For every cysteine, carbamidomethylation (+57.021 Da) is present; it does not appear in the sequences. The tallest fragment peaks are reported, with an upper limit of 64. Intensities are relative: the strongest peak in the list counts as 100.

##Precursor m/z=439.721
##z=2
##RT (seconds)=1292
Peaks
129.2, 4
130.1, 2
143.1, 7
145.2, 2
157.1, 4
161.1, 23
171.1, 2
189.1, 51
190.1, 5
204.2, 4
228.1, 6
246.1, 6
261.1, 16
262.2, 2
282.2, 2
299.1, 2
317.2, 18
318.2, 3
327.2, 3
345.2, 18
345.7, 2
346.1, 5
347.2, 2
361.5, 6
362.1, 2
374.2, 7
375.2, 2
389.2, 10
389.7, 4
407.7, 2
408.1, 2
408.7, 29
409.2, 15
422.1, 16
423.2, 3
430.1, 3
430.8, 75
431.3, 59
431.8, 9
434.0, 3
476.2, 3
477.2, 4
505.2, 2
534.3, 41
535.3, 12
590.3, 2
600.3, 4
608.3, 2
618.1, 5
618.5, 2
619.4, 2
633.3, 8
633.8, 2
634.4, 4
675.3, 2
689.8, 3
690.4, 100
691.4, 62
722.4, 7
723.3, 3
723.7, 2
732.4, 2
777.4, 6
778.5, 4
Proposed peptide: TSGVCIGGK
ID confidence: 99%
Modifications: only the fixed ones; Molecular formula: C35H63N11O13S; Calculated mass: 877.4328 Da; Share of listed intensity explained: 60%; Cleavages seen: 8 of 8; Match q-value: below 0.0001; Protein: Aconitate hydratase B (AB1Y20_016560, A0AB34IB11); Species: Prymnesium parvum; Observed mass: 877.427 Da; Order not shown by the fragments: none
Matched peaks: 129.2 y1-H2O | 161.1 a2 | 171.1 b2-H2O | 189.1 b2 | 204.2 y2 | 228.1 b3-H2O | 246.1 b3 | 261.1 y3 | 317.2 y6++ or a4 | 327.2 b4-H2O | 345.2 b4 | 374.2 y4 | 375.2 y4 isotope | 389.2 y8++ | 430.8 precursor-H2O++ | 477.2 a5 | 505.2 b5 | 534.3 y5 | 535.3 y5 isotope | 600.3 b6-H2O | 633.3 y6 | 675.3 b7 | 690.4 y7 | 732.4 b8 | 777.4 y8 | 778.5 y8 isotope

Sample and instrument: In terms of species, the sample is from Prymnesium parvum. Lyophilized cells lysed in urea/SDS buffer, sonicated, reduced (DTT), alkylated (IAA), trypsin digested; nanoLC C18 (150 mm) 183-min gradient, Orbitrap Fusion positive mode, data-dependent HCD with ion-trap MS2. Recorded for this sample: strain: 12B1; material: lyophilized cell pellet; extract: tryptic peptides (urea/SDS lysate). Enzymatic digestion was performed using trypsin. Instrument: Orbitrap Fusion, CID. Expect fragment mass errors of up to 0.5 m/z.